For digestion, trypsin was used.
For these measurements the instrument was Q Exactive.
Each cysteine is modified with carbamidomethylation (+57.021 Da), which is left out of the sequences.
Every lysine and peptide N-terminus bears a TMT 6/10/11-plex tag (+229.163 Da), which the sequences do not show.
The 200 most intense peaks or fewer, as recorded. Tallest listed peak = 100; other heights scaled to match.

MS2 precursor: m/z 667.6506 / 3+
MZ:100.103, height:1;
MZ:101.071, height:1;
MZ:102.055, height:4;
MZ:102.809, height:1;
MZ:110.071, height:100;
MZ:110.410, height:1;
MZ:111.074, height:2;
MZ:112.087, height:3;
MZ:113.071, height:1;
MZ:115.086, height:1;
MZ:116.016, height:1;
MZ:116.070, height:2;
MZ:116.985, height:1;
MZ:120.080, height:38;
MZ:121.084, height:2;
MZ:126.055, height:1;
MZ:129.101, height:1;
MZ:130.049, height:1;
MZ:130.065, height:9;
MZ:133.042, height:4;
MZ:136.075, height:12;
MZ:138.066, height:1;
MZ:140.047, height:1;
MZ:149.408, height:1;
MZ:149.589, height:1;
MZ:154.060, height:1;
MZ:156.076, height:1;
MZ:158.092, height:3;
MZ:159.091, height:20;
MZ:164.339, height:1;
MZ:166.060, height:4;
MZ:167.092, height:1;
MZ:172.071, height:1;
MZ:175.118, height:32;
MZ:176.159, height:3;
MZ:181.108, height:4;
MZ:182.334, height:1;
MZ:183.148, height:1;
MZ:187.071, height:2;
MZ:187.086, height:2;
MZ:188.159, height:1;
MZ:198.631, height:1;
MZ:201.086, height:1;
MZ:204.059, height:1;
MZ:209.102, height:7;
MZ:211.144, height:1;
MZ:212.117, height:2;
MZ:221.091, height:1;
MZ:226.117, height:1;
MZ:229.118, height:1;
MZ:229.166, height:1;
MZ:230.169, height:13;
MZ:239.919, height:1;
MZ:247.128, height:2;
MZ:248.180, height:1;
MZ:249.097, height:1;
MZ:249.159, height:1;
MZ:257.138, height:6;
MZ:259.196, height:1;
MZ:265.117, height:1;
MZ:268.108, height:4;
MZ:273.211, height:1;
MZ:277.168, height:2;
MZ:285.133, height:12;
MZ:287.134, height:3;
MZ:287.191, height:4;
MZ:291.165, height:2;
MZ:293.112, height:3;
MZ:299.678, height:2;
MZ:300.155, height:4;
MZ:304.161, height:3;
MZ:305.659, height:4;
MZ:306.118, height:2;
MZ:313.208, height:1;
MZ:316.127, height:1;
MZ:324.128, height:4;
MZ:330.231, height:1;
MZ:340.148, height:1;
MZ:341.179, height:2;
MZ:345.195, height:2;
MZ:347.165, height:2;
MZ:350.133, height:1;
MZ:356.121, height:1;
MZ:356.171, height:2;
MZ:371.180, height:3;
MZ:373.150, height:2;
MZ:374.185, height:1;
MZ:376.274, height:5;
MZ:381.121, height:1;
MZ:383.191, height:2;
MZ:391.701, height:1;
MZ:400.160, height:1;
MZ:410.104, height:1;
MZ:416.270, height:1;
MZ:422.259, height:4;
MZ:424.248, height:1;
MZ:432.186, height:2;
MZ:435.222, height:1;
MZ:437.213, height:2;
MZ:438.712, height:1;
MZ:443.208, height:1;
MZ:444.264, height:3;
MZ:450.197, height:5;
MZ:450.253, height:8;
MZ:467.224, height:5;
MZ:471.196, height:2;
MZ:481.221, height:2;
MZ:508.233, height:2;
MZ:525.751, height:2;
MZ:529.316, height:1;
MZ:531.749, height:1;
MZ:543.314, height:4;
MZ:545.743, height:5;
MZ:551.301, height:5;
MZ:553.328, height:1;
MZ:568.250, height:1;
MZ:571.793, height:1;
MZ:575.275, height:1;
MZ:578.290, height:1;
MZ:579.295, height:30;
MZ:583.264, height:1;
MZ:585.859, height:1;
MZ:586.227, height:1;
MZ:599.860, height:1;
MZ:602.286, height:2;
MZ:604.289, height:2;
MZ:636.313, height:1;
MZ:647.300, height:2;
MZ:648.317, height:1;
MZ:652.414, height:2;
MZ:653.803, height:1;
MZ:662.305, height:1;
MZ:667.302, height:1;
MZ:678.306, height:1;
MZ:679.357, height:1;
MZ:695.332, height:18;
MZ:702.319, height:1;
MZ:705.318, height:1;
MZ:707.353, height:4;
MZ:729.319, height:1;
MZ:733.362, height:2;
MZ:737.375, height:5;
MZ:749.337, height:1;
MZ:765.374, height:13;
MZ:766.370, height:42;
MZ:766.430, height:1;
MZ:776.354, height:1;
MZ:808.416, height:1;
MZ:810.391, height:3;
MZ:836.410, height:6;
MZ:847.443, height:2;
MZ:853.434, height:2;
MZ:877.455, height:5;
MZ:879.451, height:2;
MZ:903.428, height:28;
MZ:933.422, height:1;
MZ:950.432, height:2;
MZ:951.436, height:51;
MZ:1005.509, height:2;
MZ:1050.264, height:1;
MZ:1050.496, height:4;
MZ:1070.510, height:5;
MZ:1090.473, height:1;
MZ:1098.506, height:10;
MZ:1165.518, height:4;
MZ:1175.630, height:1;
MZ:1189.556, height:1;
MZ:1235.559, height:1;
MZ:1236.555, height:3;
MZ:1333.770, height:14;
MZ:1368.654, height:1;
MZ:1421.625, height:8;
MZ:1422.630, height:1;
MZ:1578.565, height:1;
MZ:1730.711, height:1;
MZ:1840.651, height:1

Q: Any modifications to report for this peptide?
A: Nope.

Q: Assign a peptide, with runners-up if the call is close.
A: GYEWADFHADIYER
Certainty: 0.99

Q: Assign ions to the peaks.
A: imm(E) = 102.055; imm(H) = 110.071; imm(H)+i = 111.074; imm(R-NH3) = 112.087; imm(F) = 120.080; imm(F)+i = 121.084; imm(Y) = 136.075; y1-NH3 = 158.092; imm(W) = 159.091; y1 = 175.118; internal-HA-CO = 181.108; internal-AD = 187.071; internal-HA = 209.102; internal-DI = 229.118; whole tag = 230.169; internal-FH-CO = 257.138; a1 = 259.196; internal-YE-CO = 265.117; internal-FH = 285.133; y2-NH3 = 287.134; b1 = 287.191; internal-YE = 293.112; internal-ADI = 300.155; y2 = 304.161; internal-EW = 316.127; internal-HAD = 324.128; internal-FHA = 356.171; internal-WAD = 373.150; internal-DFH = 400.160; a2 = 422.259; internal-HADI = 437.213; y7-H2O^2 = 443.208; y3-NH3 = 450.197; b2 = 450.253; y3 = 467.224; internal-ADFH = 471.196; y8^2 = 525.751; a3 = 551.301; b3 = 579.295; y9^2 = 583.264; b9^2 = 653.803; y5-NH3 = 678.306; y5 = 695.332; b10-H2O^2 = 702.319; a4 = 737.375; y6-NH3 = 749.337; b4 = 765.374; y6 = 766.370; a5 = 808.416; b5 = 836.410; y7 = 903.428; b6-H2O = 933.422; b6 = 951.436; y8 = 1050.496; a7 = 1070.510; b7 = 1098.506; y9 = 1165.518; b8 = 1235.559; y10 = 1236.555; b10 = 1421.625; b10+i = 1422.630

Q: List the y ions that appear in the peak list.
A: y1, y2, y3, y5, y6, y7, y8, y9 and y10.